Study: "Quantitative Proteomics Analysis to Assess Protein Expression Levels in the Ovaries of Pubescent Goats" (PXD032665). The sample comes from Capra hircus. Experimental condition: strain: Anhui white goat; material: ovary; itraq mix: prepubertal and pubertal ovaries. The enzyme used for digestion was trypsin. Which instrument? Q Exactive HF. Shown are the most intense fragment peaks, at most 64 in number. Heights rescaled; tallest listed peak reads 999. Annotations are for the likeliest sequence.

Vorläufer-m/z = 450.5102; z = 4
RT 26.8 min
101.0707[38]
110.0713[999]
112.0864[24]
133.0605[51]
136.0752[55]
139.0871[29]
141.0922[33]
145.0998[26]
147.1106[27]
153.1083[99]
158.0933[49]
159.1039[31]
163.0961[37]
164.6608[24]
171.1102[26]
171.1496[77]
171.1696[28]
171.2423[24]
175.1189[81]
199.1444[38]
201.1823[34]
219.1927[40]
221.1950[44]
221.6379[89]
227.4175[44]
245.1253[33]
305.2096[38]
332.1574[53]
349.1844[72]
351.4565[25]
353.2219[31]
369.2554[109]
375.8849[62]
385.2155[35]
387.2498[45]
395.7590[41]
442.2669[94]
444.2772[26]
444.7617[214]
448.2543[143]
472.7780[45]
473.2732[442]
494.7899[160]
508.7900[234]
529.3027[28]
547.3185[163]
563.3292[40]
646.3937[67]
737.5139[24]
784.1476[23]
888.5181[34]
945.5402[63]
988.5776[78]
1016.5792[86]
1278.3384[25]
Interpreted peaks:
| m/z | ion |
|---|---|
| 101.07 | immonium Q |
| 110.07 | immonium H |
| 112.09 | immonium R-NH3 |
| 158.09 | y1-NH3 |
| 171.15 | VV-CO internal |
| 175.12 | y1 |
| 199.14 | VV internal |
| 245.13 | y2-NH3 |
| 305.21 | cleaved tag |
| 332.16 | y3-NH3 |
| 349.18 | y3 |
| 385.22 | b8 3+ |
| 387.25 | b4 2+ |
| 444.76 | b5 2+ |
| 448.25 | y4 |
| 473.27 | b6 2+ |
| 508.79 | b7 2+ |
| 529.30 | y5-H2O |
| 547.32 | y5 |
| 646.39 | y6 |
| 888.52 | b5 |
| 945.54 | b6 |
| 988.58 | a7 |
| 1016.58 | b7 |
Peptide matches:
1) [iTRAQ8plex]-RLAQDGAHVVVSSR (confidence 0.99)
Formula: C69[13C]7H131N26[15N]O23
Calculated monoisotopic mass: 1798.0116 Da
Precursor error: +0.0 ppm
Explained intensity: 68%
Bonds covered: 9 of 13
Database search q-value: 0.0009
Precursor neutral mass: 1798.012 Da
Order not shown by the fragments: R1-Q4